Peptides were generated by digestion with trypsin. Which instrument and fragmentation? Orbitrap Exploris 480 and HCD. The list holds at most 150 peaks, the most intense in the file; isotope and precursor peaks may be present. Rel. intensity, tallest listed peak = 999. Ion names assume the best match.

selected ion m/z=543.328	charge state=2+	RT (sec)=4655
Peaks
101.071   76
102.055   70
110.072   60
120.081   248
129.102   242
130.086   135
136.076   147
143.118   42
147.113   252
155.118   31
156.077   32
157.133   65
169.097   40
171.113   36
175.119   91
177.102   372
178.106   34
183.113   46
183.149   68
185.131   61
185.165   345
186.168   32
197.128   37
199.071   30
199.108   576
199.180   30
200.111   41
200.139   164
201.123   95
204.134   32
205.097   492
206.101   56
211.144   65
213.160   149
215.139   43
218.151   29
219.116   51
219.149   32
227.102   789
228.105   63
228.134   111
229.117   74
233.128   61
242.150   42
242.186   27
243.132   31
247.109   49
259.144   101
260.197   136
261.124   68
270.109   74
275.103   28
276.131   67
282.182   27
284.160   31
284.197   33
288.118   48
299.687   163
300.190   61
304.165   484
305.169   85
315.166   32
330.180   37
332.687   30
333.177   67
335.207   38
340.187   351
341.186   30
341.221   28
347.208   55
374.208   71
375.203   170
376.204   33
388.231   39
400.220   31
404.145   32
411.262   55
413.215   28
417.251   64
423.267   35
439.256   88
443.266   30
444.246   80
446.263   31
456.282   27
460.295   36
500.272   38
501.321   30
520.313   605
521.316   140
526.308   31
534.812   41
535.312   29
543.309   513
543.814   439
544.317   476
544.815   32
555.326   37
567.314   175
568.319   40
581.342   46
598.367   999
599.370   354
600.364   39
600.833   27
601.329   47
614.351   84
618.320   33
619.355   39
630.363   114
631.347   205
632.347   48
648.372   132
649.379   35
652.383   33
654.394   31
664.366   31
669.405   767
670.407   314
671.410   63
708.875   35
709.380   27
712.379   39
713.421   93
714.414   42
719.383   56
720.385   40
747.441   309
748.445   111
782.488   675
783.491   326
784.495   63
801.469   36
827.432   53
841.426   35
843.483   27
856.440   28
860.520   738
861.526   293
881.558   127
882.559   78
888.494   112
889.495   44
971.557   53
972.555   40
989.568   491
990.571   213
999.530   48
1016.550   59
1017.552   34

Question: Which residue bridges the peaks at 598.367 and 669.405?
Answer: That is a gap of 71.038, so it matches alanine (A) (residue mass 71.037).

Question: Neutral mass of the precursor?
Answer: Computed: 1084.641 Da. Method: (m/z − 1.00728) × 2.

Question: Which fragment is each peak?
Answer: imm. F = 120.081, y1 = 175.119, a2 = 177.102, a2 isotope = 178.106, b2 = 205.097, b2 isotope = 206.101, IAP internal = 282.182, VIA internal = 284.197, y5++ = 299.687, y5++ isotope = 300.190, b3 = 304.165, b3 isotope = 305.169, y6++ = 335.207, y3 = 388.231, b4 = 417.251, precursor-NH3++ = 534.812, precursor-NH3++ isotope = 535.312, y5-NH3 = 581.342, y5 = 598.367, y5 isotope = 599.370, y6-NH3 = 652.383, y6 = 669.405, y6 isotope = 670.407, y6 2nd isotope = 671.410, y7 = 782.488, y7 isotope = 783.491, y7 2nd isotope = 784.495, y8 = 881.558, y8 isotope = 882.559

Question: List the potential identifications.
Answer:
- GFVIAPIVNR, 99%
Another precursor seems to contribute: NLFVGLPEAK/2 at m/z 544.31, with y1 = 147.113, y2 = 218.151, b2 = 228.134, b3 = 375.203, y4 = 444.246, y6 = 614.351, y7 = 713.421